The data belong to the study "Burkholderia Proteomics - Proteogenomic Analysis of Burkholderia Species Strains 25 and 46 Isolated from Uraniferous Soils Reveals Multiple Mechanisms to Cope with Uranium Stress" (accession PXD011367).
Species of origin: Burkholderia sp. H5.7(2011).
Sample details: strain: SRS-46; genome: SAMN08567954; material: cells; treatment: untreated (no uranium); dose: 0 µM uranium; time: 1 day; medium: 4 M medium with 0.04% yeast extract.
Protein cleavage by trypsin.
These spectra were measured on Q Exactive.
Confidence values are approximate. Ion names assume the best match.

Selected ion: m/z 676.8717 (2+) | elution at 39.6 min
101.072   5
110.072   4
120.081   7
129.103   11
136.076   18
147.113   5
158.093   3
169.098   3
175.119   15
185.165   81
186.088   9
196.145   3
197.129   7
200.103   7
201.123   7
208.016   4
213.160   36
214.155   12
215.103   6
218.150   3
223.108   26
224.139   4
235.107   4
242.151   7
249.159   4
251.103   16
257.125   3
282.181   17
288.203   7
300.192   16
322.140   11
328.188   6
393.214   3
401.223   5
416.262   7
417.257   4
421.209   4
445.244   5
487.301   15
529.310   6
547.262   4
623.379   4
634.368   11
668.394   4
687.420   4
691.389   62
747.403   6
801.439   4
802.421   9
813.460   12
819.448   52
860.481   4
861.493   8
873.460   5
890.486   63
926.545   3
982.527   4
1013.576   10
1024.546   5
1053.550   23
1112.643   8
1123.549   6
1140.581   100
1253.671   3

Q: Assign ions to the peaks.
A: [(101.072, "imm(Q)"), (120.081, "imm(F)"), (136.076, "imm(Y)"), (158.093, "y1-NH3"), (175.119, "y1"), (185.165, "a2"), (186.088, "internal QG"), (200.103, "internal AQ"), (201.123, "internal IS"), (213.160, "b2"), (223.108, "internal SY-CO"), (235.107, "internal YA"), (251.103, "internal SY"), (257.125, "internal AQG"), (282.181, "b3-H2O"), (288.203, "y2"), (300.192, "b3"), (322.140, "internal SYA"), (416.262, "y3"), (445.244, "b4-H2O"), (487.301, "y4"), (634.368, "y5"), (691.389, "y6"), (802.421, "y7-NH3"), (819.448, "y7"), (873.460, "y8-NH3"), (890.486, "y8"), (1053.550, "y9"), (1123.549, "y10-NH3"), (1140.581, "y10"), (1253.671, "y11")]

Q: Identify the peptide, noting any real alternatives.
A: VISYAQGFAQLR 0.99
Probable co-eluting peptide: QIVSIGNIPSAVR (2+, m/z 677.40): b2 242.151, y5 529.310, y8 813.460, y9 926.545, y10 1013.576, y11 1112.643